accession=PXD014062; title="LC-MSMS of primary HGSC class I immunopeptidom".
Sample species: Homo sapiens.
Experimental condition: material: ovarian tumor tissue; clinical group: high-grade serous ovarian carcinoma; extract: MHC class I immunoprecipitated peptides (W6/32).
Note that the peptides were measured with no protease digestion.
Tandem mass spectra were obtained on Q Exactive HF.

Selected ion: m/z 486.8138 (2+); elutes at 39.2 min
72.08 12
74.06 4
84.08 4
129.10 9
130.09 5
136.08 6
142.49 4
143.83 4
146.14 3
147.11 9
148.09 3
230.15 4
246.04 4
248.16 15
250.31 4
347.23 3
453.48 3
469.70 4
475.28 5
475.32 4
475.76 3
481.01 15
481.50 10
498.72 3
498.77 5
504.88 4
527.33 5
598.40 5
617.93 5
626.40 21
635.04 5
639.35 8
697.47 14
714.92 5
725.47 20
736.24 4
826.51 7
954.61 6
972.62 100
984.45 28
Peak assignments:
147.11 → y1
248.16 → y2
347.23 → y3
475.32 → y4
626.40 → b6
725.47 → b7
826.51 → b8
129.10 → y1-H2O
130.09 → y1-NH3
230.15 → y2-H2O
598.40 → a6
697.47 → a7
972.62 → p
72.08 → imm V
74.06 → imm T
84.08 → imm K-NH3
Proposed peptides:
1) KSGKPKVTK | probable, 90%
2) RILSGVVTK | outside chance, 5%
Formula: C43H81N13O12
Calculated mass: 971.6128 Da
Source protein: Histone H1.3 (H1-3, P16402)
Species: Homo sapiens
Observed mass: 971.613 Da
Residues whose order the peaks leave open: K1-P5